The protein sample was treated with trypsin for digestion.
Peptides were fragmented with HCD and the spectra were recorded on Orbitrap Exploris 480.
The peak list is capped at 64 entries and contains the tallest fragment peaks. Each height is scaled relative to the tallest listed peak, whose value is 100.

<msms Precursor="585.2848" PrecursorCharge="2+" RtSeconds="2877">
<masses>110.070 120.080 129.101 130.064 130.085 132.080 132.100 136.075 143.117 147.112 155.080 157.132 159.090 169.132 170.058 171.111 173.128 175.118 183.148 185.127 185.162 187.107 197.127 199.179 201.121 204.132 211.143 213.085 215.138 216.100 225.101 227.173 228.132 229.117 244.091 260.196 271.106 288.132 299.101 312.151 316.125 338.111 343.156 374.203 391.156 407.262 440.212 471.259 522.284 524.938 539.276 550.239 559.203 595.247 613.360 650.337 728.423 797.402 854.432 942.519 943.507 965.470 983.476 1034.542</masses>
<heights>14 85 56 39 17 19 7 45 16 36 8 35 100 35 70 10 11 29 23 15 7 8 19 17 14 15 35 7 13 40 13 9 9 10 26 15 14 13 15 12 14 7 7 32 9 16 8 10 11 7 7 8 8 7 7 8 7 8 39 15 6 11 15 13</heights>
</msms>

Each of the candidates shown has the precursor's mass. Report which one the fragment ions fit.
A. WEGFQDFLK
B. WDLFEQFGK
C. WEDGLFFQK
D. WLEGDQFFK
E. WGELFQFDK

It's A: WEGFQDFLK. In terms of matched b and y ions, the counts are 7 for A, 3 for B, 4 for C, 2 for D and 2 for E.

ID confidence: near certain, 99%
What each peak is: imm F (120.08) | y1-H2O (129.10) | y1-NH3 (130.09) | y1 (147.11) | imm W (159.09) | y2 (260.20) | a2 (288.13) | b2 (316.13) | FQD internal (391.16) | y3 (407.26) | y4 (522.28) | y5 (650.34) | y6 (797.40) | y7 (854.43) | y8-H2O (965.47) | y8 (983.48)